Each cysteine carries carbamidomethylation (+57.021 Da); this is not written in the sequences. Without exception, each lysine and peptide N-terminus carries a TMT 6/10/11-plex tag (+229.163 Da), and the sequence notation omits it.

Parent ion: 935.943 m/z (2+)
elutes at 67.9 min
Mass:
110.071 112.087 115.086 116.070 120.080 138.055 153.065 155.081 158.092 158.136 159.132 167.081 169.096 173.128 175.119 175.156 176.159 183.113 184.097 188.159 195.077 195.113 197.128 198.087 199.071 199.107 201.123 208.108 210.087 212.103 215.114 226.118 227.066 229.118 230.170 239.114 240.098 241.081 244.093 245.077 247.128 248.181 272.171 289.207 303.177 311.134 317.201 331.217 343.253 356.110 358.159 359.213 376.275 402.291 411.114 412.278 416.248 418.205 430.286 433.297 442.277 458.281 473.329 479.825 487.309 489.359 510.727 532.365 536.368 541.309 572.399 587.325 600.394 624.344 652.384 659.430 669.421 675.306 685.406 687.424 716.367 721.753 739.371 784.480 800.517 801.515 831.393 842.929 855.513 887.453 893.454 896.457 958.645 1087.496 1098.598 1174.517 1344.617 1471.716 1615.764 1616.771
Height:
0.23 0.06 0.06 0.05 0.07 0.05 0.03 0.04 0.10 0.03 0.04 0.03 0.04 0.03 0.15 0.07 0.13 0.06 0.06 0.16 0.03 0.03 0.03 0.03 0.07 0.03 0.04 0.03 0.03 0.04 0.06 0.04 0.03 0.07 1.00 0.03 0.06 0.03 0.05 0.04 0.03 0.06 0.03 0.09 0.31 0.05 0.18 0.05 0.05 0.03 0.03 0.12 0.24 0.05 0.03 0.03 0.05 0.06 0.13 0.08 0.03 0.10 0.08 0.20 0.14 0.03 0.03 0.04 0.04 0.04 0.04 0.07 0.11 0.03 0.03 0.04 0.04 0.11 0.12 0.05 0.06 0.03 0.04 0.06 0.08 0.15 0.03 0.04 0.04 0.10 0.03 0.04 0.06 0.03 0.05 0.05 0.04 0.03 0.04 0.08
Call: SLGLSLS[Phospho]GGDQEDAGR (98%)
Molecular formula: C70[13C]4H125N21[15N]O32P
Calculated monoisotopic mass: 1869.8672 Da
Bonds covered: 10 of 15
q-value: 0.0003
Protein: N-acetyl-D-glucosamine kinase (NAGK, Q9UJ70)
Organism: Homo sapiens
Ion assignments: 230.17 whole tag | 303.18 y3 | 317.20 b1 | 175.12 y1 | 487.31 b3 | 430.29 b2 | 675.31 y6 | 600.39 b4 | 158.09 y1-NH3 | 289.21 a1 | 800.52 b6 | 215.11 y2-NH3 | 418.21 y4 | 112.09 imm. R-NH3 | 402.29 a2 | 687.42 b5 | 244.09 int. DAG | 1098.60 b10-H3PO4 | 669.42 b5-H2O | 659.43 a5 | 572.40 a4 | 412.28 b2-H2O

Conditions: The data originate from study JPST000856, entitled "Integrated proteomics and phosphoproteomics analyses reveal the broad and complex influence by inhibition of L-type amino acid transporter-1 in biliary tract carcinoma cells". The sample was obtained from Homo sapiens. The sample: strain: KKU-100; material: biliary tract cancer cells; extract: IMAC phosphopeptide enrichment. The enzyme used for digestion was trypsin. Measured on Q Exactive.